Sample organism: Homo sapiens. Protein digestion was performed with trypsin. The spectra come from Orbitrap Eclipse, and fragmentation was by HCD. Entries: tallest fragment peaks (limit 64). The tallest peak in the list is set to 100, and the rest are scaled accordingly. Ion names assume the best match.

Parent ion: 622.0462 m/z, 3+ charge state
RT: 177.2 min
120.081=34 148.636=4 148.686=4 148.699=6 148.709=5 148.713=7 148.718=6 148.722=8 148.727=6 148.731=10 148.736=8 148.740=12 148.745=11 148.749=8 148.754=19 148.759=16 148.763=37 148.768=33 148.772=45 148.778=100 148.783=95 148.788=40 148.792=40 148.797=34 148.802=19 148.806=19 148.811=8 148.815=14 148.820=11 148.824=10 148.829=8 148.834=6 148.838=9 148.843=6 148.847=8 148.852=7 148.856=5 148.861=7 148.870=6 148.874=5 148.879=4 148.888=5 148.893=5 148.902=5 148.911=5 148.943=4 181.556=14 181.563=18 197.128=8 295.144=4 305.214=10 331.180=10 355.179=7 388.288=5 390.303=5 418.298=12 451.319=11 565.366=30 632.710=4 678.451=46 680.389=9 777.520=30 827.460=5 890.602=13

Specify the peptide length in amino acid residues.
The peptide has 10 residues.

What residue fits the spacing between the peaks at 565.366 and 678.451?
Between the peaks lies a gap of 113.085, matching leucine or isoleucine (L/I), for which the residue mass is 113.084.

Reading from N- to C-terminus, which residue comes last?
Lysine, written K.

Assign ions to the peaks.
b3 678.45
Imm-F 120.08
b2 565.37
b4 777.52
b5 890.60
b1 418.30
y1 451.32
intact tag 305.21
y3 680.39
y4 827.46
a1 390.30

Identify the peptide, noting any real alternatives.
(+304.21)-LFLVLFFDNK(+304.21)
Probability: 99%
Competing matches: n/a

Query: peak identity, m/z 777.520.
The peak at m/z 777.520 is assigned to b4, which represents the first 4 residues (LFLV), charge 1+.

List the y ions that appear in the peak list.
y1, y3 and y4.

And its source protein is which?
Bromodomain and PHD finger-containing protein 3 (BRPF3, Q9ULD4), residues 1133 to 1142; it is shared, with other genes numbering 1.

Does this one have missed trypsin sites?
It has none.